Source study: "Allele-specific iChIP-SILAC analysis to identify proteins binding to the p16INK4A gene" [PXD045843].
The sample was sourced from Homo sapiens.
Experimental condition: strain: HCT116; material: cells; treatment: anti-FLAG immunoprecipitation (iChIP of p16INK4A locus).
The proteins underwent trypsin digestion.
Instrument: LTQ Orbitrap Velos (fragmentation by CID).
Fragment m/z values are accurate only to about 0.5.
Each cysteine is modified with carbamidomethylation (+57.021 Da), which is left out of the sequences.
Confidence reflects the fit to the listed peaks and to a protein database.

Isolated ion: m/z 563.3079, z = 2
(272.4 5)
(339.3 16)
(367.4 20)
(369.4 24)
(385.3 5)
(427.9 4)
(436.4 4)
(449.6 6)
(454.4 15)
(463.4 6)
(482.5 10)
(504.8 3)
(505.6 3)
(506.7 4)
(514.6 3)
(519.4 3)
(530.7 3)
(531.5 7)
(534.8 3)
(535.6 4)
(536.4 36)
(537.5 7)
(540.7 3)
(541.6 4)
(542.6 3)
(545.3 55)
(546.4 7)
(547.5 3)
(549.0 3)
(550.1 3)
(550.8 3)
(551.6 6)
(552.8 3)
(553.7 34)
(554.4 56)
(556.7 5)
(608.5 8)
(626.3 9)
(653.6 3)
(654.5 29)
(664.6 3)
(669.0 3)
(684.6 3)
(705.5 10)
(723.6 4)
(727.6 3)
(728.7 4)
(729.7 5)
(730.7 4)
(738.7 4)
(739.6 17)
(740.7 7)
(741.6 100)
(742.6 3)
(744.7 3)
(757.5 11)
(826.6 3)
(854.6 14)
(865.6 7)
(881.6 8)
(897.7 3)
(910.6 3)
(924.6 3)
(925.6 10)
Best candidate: EAALSTALSEK(+6) (prob. 0.99)
Calculated monoisotopic mass: 1124.6020 Da
Protein match: Prelamin-A/C (LMNA, P02545)
Position in protein: 145-155
Observed mass: 1124.601 Da
Order not fixed by the main ion series: E1-A2, T6-A7, S9-K11
Peaks accounted for: y3+ (369.4), y4+ (482.5), y6+ (654.5), y7+ (741.6), y8+ (854.6), y9+ (925.6), b3+ (272.4), b4+ (385.3), b8+ (757.5), y5-NH3+ (536.4), y7-H2O+ (723.6), b4-H2O+ (367.4), b5-H2O+ (454.4), b8-H2O+ (739.6), b9-H2O+ (826.6), prec-H2O++ (554.4), y5-NH3+ M+1 (537.5), b8-H2O+ M+1 (740.7), y7+ M+1 (742.6)